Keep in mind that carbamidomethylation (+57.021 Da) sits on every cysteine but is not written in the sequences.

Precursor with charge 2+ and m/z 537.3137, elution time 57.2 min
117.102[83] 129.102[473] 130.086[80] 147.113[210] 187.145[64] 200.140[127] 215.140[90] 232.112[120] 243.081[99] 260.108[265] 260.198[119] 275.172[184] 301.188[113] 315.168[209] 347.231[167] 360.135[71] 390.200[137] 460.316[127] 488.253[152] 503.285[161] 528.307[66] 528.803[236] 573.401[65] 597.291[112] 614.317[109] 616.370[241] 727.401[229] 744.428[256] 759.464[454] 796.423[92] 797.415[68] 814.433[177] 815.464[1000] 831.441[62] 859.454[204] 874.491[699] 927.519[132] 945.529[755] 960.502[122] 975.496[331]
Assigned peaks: 147.113 is y(1), 260.198 is y(2), 347.231 is y(3), 460.316 is y(4), 573.401 is y(5), 759.464 is y(7), 874.491 is y(8), 945.529 is y(9), 200.140 is b(2), 315.168 is b(3), 614.317 is b(6), 727.401 is b(7), 814.433 is b(8), 927.519 is b(9), 129.102 is y(1)-H2O, 130.086 is y(1)-NH3, 597.291 is b(6)-NH3, 796.423 is b(8)-H2O, 797.415 is b(8)-NH3, 528.307 is precursor-H2O^2+, 528.803 is precursor-NH3^2+
Peptide: KAN[Deamidated]GEILSIK 0.99
Modified residues: deamidation on N3
Formula: C47H84N12O16
Error: +0.0 ppm
Intensity explained: 56%
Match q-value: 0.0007
Organism: Caenorhabditis elegans
Order taken from the database: G4-E5

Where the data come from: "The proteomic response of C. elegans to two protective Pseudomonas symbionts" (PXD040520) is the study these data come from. Taxon: Caenorhabditis elegans. About 1,500 worms per replicate were lysed with SDS/guanidinium buffer, sonicated with glass beads, reduced, alkylated and digested by SP3. Label-free DDA HCD nanoLC-MS/MS used a 2 h gradient on a 50 cm C18 column with an Orbitrap Fusion Lumos. The sample: material: whole body; genotype: wild type; treatment: Escherichia coli OP50 (control); time: 12 h post L4 (young adult); medium: peptone-free medium plates. The digest was prepared with trypsin. Spectra from Orbitrap Fusion Lumos, fragmentation method HCD.